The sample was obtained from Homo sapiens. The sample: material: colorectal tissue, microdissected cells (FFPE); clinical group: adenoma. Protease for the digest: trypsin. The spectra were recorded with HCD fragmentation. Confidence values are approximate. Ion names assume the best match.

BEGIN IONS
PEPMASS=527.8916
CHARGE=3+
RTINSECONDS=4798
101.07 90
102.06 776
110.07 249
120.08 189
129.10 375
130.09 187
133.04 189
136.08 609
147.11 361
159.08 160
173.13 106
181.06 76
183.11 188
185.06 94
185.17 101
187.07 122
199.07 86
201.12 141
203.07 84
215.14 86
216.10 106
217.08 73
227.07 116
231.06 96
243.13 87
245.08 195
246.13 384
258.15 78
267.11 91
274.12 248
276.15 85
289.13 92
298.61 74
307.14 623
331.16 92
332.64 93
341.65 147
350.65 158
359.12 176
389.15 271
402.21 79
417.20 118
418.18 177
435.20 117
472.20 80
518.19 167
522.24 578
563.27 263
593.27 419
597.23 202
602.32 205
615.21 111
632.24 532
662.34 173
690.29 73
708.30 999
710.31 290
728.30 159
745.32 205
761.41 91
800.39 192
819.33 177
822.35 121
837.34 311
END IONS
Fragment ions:
* 147.11 = y1
* 307.14 = y2
* 435.20 = y3
* 522.24 = y4
* 593.27 = y5
* 708.30 = y6
* 837.34 = y7
* 274.12 = b2
* 389.15 = b3
* 518.19 = b4
* 632.24 = b5
* 745.32 = b6
* 129.10 = y1-H2O
* 130.09 = y1-NH3
* 289.13 = y2-H2O
* 418.18 = y3-NH3
* 690.29 = y6-H2O
* 819.33 = y7-H2O
* 615.21 = b5-NH3
* 728.30 = b6-NH3
* 133.04 = a1
* 246.13 = a2
* 159.08 = int. AS
* 187.07 = int. DA
* 215.14 = int. LE-CO
* 216.10 = int. SQ
* 217.08 = int. DE-CO
* 227.07 = int. DE-H2O
* 243.13 = int. LE
* 245.08 = int. DE
* 359.12 = int. DEN
* 472.20 = int. LDEN
* 101.07 = imm. Q
* 102.06 = imm. E
What it could be:
  C(+57.02)LDENLEDASQC(+57.02)K	confident
Modifications: carbamidomethylation on C1 and carbamidomethylation on C12 | Calculated mass: 1580.6447 Da | Precursor error: +5.2 ppm | Bonds covered: 11 of 12 | Source protein: Cytochrome c oxidase assembly factor 6 homolog (COA6, Q5JTJ3) | Taxon: Homo sapiens | Precursor neutral mass: 1580.653 Da